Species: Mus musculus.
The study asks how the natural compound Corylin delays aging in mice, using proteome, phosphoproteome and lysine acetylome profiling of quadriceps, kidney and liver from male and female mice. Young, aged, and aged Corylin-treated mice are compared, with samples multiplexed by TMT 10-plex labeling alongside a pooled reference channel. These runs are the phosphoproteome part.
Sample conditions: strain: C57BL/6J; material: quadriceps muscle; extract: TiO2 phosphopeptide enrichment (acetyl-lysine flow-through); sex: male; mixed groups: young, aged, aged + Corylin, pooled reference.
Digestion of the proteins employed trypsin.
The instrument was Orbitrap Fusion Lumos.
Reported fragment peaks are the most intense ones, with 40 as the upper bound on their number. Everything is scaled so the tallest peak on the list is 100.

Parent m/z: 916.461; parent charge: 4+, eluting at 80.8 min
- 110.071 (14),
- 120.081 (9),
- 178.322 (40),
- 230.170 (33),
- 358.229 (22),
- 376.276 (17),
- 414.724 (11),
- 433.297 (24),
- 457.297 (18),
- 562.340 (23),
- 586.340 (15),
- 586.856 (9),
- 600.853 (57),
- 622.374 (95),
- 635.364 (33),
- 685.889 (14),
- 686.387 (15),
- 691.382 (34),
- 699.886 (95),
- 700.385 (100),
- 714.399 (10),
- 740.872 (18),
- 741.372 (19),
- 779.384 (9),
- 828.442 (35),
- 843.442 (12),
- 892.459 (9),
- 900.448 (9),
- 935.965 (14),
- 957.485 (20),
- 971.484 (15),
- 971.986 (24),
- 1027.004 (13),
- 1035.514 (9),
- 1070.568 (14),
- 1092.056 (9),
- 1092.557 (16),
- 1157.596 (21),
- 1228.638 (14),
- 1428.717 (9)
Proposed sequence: [TMT6plex]-QVEQEK[TMT6plex]C[Trioxidation]ELQAALEEAEASLEHEEGK[TMT6plex]
Chance of being right: 45%
Next best: [TMT6plex]-QVEQEK[TMT6plex]C[Trioxidation]EIQAALEEAEASLEHEEGK[TMT6plex] (confidence 45%)
Neutral mass: 3661.815 Da
Explained peaks (first sequence): {"376.276": "y1+", "433.297": "y2+", "562.340": "y3+", "691.382": "y4+", "828.442": "y5+", "414.724": "y5++", "957.485": "y6+", "1070.568": "y7+", "1157.596": "y8+", "1228.638": "y9+", "1428.717": "y11+", "779.384": "y12++", "900.448": "y14++", "935.965": "y15++", "971.484": "y16++", "1035.514": "y17++", "1092.056": "y18++", "358.229": "b1+", "457.297": "b2+", "586.340": "b3+", "714.399": "b4+", "843.442": "b5+", "600.853": "b6++", "740.872": "b8++", "1027.004": "y17-NH3++", "110.071": "H immonium", "230.170": "whole tag", "741.372": "b8++ isotope", "971.986": "y16++ isotope", "1092.557": "y18++ isotope"}